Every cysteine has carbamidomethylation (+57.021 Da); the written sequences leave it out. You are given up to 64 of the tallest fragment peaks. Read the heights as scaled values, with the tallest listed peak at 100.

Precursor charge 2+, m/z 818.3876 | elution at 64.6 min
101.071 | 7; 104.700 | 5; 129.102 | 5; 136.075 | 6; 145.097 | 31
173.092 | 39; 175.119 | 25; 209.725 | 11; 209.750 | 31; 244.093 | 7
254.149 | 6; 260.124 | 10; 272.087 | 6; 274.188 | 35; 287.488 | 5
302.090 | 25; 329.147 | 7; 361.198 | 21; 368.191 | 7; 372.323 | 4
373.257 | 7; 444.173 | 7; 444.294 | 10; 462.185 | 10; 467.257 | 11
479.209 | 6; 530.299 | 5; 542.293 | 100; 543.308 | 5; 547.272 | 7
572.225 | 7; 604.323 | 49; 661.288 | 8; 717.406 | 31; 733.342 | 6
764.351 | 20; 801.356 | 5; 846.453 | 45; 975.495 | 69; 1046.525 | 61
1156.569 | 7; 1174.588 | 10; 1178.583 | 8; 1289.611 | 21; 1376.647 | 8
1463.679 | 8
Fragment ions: 175.119 y1 +R, 274.188 y2 +V, 373.257 y3 +V, 444.294 y4 +A, 604.323 y5 +C, 717.406 y6 +I, 846.453 y7 +E, 975.495 y8 +E, 1046.525 y9 +A, 1174.588 y10 +Q, 1289.611 y11 +D, 1376.647 y12 +S, 1463.679 y13 +S, 173.092 b2 +TA, 260.124 b3 +S, 462.185 b5 +SD, 661.288 b7 +QA, 1156.569 y10-18, 329.147 b4-18, 444.173 b5-18, 572.225 b6-18, 145.097 a2, 244.093 int(DQ), 101.071 Imm-Q
Plausible peptides: {"TASSDQAEEICAVVR": "99%"}
Modifications: only the fixed ones; Elemental formula: C65H110N20O27S; Precursor mass error: +2.2 ppm; Share of listed intensity explained: 63%; Bond coverage: 13 of 14; Neutral mass: 1634.761 Da; Residues whose order the peaks leave open: T1-A2

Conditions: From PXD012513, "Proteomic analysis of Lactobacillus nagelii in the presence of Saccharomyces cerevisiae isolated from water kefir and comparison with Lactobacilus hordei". Recorded for this sample: organism: Liquorilactobacillus hordei; strain: TMW 1.1822; material: whole culture cells; treatment: none (single culture); time: 10 hour; medium: water kefir medium. The peptides come from proteins digested with trypsin. Instrument: Q Exactive HF; fragmentation: HCD.